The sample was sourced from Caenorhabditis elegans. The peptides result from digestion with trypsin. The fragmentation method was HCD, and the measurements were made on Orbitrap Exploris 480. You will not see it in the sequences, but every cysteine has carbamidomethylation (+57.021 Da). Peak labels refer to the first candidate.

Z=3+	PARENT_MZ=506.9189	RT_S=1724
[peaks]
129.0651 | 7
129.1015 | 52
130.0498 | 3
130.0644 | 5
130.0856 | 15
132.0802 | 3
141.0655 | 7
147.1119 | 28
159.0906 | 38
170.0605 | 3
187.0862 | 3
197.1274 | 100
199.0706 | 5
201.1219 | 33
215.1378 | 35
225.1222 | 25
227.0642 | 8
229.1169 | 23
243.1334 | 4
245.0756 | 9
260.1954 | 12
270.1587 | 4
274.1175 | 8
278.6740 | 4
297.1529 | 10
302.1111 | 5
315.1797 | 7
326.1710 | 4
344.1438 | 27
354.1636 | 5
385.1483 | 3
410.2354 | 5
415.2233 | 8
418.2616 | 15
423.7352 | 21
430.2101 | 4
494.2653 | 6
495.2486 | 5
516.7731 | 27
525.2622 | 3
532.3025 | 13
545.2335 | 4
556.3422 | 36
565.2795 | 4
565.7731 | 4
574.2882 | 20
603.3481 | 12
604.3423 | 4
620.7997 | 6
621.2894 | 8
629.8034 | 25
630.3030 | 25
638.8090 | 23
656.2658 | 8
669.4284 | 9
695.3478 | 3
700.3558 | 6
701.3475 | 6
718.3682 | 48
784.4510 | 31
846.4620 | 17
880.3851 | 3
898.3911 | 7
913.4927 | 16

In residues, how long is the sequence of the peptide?
Number of residues: 13.

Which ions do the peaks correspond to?
147.11 y1 +K
260.20 y2 +I
418.26 y4 +GT
532.30 y5 +N
603.35 y6 +A
718.37 y7 +D
846.46 y8 +K
423.74 y8++
516.77 y9++ +W
574.29 y10++ +D
638.81 y11++ +E
695.35 y12++ +L
243.13 b2 +EL
129.10 y1-H2O
130.09 y1-NH3
201.12 y4-NH3++
700.36 y7-H2O
701.35 y7-NH3
415.22 y8-NH3++
565.28 y10-H2O++
565.77 y10-NH3++
629.80 y11-H2O++
225.12 b2-H2O
354.16 b3-H2O
898.39 b7-H2O
215.14 a2
227.06 int ED-H2O
245.08 int ED
274.12 int DW-CO
302.11 int DW
315.18 int WK
545.23 int DWKD
159.09 Imm-W
630.30 y11-H2O++ isotope

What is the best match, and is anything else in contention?
ELEDWKDANGTIK (prob. 99%)

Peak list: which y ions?
y1, y2, y4, y5, y6, y7, y8, y9, y10, y11 and y12.

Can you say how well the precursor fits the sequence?
The theoretical value, m/z 506.9193, yields a relative error of -0.9 ppm.

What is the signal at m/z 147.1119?
m/z 147.1119 is y1: the last residue (K), charge 1+.

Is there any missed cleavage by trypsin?
Missed cleavage count: 1; located after K6.